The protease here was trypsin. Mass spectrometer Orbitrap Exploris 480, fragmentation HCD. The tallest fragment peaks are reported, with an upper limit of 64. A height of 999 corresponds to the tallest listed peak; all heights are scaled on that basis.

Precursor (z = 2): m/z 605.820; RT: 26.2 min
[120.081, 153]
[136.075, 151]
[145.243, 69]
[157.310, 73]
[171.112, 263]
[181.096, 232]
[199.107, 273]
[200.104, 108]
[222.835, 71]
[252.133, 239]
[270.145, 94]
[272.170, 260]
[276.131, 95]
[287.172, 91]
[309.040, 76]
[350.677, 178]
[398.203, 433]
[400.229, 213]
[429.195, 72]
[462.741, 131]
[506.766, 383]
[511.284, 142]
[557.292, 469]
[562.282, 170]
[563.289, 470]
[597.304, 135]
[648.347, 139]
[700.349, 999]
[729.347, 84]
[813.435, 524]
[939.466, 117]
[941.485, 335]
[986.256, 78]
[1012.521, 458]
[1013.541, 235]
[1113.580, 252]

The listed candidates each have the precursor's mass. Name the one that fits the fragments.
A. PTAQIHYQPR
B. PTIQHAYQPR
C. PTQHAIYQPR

PTAQIHYQPR, labeled A. Matches among the b and y ions: 17 for A, 10 for B and 10 for C.

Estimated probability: 99%
Fragment ions: 700.349 is y5; 813.435 is y6; 563.289 is y4; 557.292 is y9(2+); 1012.521 is y8; 398.203 is b4; 506.766 is y8(2+); 941.485 is y7; 199.107 is b2; 171.112 is a2; 272.170 is y2; 1113.580 is y9; 252.133 is b3-H2O; 181.096 is b2-H2O; 400.229 is y3; 350.677 is y5(2+); 136.075 is imm(Y); 511.284 is b5; 648.347 is b6; 597.304 is parent-NH3(2+); 462.741 is y7-NH3(2+); 939.466 is b8; 200.104 is internal AQ; 270.145 is b3